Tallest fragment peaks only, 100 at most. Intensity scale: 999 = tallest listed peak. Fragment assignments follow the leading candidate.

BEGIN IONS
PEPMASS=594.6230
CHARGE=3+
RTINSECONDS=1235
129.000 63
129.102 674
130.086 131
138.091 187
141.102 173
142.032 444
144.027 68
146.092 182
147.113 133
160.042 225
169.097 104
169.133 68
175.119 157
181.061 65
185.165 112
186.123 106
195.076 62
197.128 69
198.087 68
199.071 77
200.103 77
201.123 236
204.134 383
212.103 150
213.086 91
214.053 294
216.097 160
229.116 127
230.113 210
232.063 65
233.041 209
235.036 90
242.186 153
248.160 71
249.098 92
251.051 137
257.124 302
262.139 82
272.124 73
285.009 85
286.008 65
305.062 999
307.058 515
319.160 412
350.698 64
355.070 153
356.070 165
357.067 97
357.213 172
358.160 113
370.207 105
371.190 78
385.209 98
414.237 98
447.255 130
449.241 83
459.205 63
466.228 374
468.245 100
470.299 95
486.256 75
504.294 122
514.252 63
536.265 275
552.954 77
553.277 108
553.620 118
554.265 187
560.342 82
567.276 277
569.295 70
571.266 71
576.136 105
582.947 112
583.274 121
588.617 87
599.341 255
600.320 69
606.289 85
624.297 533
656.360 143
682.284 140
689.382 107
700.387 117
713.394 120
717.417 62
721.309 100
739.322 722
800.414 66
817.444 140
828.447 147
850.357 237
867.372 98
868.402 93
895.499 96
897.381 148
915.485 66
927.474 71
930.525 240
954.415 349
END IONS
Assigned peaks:
147.113,y1
319.160,y2
466.228,y3
567.276,y4
624.297,y5
739.322,y6
867.372,y7
954.415,y8
242.186,b2
357.213,b3
470.299,b4
599.341,b5
700.387,b6
350.698,b6++
828.447,b7
915.485,b8
129.102,y1-H2O
130.086,y1-NH3
606.289,y5-H2O
721.309,y6-H2O
850.357,y7-NH3
449.241,b8-H2O++
571.266,b10-NH3++
588.617,precursor-H2O+++
358.160,int(DLE)
459.205,int(DLET)
486.256,int(KDLE)
Candidate: LKDLETQSQDGTFD[Carbamidomethyl]K, fair

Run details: Recorded for this sample: method: data-dependent acquisition. Digestion protease: trypsin. The fragmentation method was HCD.